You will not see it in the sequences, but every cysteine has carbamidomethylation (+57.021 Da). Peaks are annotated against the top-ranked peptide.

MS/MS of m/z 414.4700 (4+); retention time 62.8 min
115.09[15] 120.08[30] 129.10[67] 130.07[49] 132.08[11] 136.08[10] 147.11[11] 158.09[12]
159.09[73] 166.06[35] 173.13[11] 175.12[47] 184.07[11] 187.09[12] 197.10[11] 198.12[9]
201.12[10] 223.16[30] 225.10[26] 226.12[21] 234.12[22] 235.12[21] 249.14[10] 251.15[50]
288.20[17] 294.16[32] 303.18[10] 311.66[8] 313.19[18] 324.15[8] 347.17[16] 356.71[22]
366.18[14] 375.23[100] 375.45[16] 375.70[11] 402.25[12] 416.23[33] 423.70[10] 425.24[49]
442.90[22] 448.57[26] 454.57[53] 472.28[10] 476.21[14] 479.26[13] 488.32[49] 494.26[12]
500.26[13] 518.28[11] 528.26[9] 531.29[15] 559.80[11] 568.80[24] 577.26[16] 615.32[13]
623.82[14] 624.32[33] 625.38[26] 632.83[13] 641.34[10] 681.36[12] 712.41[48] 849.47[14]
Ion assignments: 175.12 -> y1, 288.20 -> y2, 375.23 -> y3, 488.32 -> y4, 625.38 -> y5, 313.19 -> y5(2+), 712.41 -> y6, 356.71 -> y6(2+), 849.47 -> y7, 425.24 -> y7(2+), 518.28 -> y8(2+), 568.80 -> y9(2+), 632.83 -> y10(2+), 681.36 -> y11(2+), 454.57 -> y11(3+), 500.26 -> y12(3+), 375.45 -> y12(4+), 294.16 -> b2, 494.26 -> b12(3+), 158.09 -> y1-17, 416.23 -> y7-18(2+), 559.80 -> y9-18(2+), 623.82 -> y10-18(2+), 624.32 -> y10-17(2+), 129.10 -> a1, 173.13 -> internal IS-28, 197.10 -> internal HS-28, 198.12 -> internal PQ-28, 201.12 -> internal IS, 223.16 -> internal HI-28, 225.10 -> internal HS, 226.12 -> internal PQ, 235.12 -> internal HP, 251.15 -> internal HI, 324.15 -> internal WH, 159.09 -> imm W, 375.70 -> y12(4+) iso1
Sequence: [Carbamyl]-IHPQTWHSHISLR
Assignment confidence: moderate
Precursor neutral mass: 1653.851 Da

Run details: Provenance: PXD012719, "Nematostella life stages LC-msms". organism=Nematostella vectensis. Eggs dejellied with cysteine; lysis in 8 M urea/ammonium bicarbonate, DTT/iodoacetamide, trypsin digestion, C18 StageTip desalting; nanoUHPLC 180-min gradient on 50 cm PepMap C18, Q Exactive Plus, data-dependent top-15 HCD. The peptides result from digestion with trypsin. Ion dissociation was performed by HCD.